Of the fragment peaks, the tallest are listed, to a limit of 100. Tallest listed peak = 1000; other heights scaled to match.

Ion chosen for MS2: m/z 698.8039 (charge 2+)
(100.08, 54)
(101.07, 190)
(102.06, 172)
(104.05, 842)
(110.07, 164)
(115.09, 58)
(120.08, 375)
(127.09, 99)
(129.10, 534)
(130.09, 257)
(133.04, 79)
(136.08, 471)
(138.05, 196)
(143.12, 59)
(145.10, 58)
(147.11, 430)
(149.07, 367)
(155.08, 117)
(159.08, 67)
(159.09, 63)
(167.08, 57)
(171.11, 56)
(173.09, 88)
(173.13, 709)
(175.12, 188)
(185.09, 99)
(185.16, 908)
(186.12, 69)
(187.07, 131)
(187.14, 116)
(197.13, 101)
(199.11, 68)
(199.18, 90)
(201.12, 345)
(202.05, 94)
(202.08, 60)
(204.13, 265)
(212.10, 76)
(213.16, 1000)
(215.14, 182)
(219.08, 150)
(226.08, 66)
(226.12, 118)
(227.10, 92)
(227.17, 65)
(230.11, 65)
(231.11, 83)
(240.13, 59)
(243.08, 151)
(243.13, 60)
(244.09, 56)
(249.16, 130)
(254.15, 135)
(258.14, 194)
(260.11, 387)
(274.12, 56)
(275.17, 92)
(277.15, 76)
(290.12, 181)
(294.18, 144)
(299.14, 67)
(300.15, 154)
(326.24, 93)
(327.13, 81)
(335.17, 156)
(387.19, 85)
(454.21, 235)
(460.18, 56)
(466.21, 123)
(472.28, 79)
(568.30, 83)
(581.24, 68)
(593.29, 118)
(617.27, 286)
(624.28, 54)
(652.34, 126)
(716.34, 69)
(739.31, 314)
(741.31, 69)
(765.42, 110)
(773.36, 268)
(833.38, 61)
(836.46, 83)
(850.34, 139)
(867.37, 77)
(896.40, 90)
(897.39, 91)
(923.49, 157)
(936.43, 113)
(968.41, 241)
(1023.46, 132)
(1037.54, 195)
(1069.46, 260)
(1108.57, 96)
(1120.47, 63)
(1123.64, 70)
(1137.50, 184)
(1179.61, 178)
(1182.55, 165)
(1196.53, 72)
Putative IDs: {"MQNSYGVYC[+57.0215]FK": "high, 99%"}
PTMs: carbamidomethylation on C9; Elemental formula: C62H89N15O18S2; Monoisotopic mass: 1395.5951 Da; Error: -1.4 ppm; Measured neutral mass: 1395.593 Da; Stretches of unproven order: M1-Q2
Peak annotations: 104.05 imm(M), 129.10 y1-H2O+, 136.08 imm(Y), 147.11 y1+, 260.11 b2+, 120.08 imm(F), 617.27 y4+, 773.36 y6+, 130.09 y1-NH3+, 454.21 y3+, 101.07 imm(Q), 1137.50 y9+, 243.08 b2-NH3+, 294.18 y2+, 1023.46 y8+, 936.43 y7+, 387.19 y6++, 133.04 imm(C(cam)), 277.15 y2-NH3+, 716.34 y5+, 1120.47 y9-NH3+, 624.28 y10-H2O++
Looks chimeric with: VLLTTQGTDMMGK/2 at m/z 697.85, with 204.13 y2+, 213.16 b2+, 326.24 b3+, 335.17 y3+, 466.21 y4+, 581.24 y5+, 739.31 y7+, 867.37 y8+, 968.41 y9+, 1069.46 y10+, 1182.55 y11+

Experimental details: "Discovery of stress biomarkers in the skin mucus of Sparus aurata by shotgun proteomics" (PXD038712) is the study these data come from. The sample analysed here came from Sparus aurata. Recorded for this sample: material: skin mucus; treatment: hypoxia. Proteolysis: trypsin. Which instrument? Q Exactive.